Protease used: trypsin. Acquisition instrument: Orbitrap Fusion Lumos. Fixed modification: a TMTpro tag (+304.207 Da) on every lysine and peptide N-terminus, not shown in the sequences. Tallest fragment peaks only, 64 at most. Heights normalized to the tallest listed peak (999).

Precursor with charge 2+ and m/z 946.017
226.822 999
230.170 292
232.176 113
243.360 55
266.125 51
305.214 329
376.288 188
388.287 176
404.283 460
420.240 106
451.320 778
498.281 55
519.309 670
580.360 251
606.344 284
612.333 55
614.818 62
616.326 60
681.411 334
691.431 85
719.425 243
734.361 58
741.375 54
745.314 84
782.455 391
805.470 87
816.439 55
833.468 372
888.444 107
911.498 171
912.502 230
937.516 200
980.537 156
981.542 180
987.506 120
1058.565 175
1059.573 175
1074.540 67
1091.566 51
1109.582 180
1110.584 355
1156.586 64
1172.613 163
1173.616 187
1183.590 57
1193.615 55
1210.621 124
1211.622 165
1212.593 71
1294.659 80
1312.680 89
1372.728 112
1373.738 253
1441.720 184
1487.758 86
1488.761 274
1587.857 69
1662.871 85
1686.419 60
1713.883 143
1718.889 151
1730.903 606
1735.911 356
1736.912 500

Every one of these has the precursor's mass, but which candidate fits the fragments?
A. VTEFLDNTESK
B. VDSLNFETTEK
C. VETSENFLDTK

B. Matched b and y ions stand at 4 for A, 17 for B and 3 for C.

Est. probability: 99%
Fragment matches: 305.214: cleaved tag, 376.288: a(1), 404.283: b(1), 451.320: y(1), 519.309: b(2), 580.360: y(2), 606.344: b(3), 681.411: y(3), 691.431: a(4), 719.425: b(4), 782.455: y(4), 805.470: a(5), 816.439: b(5)-NH3, 833.468: b(5), 911.498: y(5), 980.537: b(6), 981.542: b(6) 13C, 1058.565: y(6), 1059.573: y(6) 13C, 1091.566: b(7)-H2O, 1109.582: b(7), 1172.613: y(7), 1173.616: y(7) 13C, 1210.621: b(8), 1211.622: b(8) 13C, 1294.659: b(9)-NH3, 1372.728: y(9), 1487.758: y(10)